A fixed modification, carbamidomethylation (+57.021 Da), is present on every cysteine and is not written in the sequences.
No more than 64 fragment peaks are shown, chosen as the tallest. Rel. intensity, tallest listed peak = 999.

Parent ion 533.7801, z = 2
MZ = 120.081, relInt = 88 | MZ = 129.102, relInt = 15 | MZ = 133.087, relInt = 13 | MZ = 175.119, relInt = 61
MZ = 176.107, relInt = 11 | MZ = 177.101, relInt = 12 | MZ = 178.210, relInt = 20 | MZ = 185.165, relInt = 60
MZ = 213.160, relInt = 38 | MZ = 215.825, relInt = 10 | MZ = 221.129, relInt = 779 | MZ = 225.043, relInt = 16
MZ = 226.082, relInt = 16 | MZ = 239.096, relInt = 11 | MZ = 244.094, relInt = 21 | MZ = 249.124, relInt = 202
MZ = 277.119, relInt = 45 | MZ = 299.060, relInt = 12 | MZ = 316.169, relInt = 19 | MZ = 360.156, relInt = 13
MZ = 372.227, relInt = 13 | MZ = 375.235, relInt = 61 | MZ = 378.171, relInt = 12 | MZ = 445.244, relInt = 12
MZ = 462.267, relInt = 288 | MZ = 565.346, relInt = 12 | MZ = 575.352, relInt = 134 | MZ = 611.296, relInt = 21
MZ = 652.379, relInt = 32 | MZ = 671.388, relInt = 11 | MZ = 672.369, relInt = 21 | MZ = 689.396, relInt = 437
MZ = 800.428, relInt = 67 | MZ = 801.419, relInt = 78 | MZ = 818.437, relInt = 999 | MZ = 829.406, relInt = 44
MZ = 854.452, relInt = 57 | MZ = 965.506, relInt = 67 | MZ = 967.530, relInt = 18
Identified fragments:
ion	m/z
y1+	175.119
y3+	375.235
y4+	462.267
y5+	575.352
y6+	689.396
y7+	818.437
y8+	965.506
b2+	249.124
y4-NH3+	445.244
y6-H2O+	671.388
y6-NH3+	672.369
y7-H2O+	800.428
b3-H2O+	360.156
a2+	221.129
int(EN-H2O)	226.082
int(EN)	244.094
int(FE)	277.119
imm(F)	120.081
Peptide: TFENLSSLR (confidence 99%)
PTMs: none
Molecular formula: C46H75N13O16
Precursor mass error: +0.2 ppm
Share of listed intensity explained: 86%
Bonds covered: 7 of 8
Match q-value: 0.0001
Neutral mass: 1065.546 Da
Stretches of unproven order: S7-L8

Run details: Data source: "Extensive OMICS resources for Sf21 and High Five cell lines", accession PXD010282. Species listed for the study: Spodoptera frugiperda and Trichoplusia ni. Conditions of this sample: strain: High Five; material: cells; extract: tryptic peptides, high pH reversed-phase prefractionated; method: MaxQuant Andromeda peak list, HCD FTMS. Cleavage enzyme: trypsin. Peaks come from MaxQuant's processed lists, in which most multiply charged fragments are given as 1+.